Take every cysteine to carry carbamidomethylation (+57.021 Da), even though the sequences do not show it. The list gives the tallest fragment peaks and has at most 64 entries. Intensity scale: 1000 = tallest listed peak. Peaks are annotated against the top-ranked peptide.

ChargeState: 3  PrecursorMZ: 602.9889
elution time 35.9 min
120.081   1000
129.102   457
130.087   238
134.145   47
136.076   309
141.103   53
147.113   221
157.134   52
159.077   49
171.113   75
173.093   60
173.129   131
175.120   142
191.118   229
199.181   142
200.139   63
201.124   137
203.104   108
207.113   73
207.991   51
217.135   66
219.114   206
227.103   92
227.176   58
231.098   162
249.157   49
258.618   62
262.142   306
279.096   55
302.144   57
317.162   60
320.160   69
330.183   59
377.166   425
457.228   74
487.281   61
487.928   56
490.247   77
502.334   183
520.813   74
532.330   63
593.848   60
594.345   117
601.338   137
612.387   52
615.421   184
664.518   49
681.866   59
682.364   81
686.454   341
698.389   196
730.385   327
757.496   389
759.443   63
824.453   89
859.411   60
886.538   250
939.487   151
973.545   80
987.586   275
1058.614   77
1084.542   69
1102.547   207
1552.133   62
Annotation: 147.113 = y1, 601.338 = y5, 487.281 = y8++, 681.866 = y11++, 730.385 = y12++, 201.124 = b2, 129.102 = y1-H2O, 130.087 = y1-NH3, 698.389 = y12-CH4SO++, 330.183 = b3-H2O, 173.129 = a2, 120.081 = immonium F, 136.076 = immonium Y, 682.364 = y11++ M+1
Match: ISFPPEYPFKPPM(ox)IK [high]
Modified residues: oxidation on M13; Formula: C89H131N17O21S; Error: +1.2 ppm; Explained intensity: 37%; Cleavages seen: 6 of 14; Protein: Ubiquitin/ISG15-conjugating enzyme E2 L6 (UBE2L6, O14933); Residues: 55-69; Species: Homo sapiens; Observed mass: 1805.945 Da

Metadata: The material is from Homo sapiens. Sample conditions: strain: A431; treatment: BH3-mimetic cocktail (ABT-737 plus S63845); dose: 2.5 µM ABT-737, 0.5 µM S63845. Protease used: trypsin. Mass spectrometer: Orbitrap Eclipse. Fragmentation method: HCD.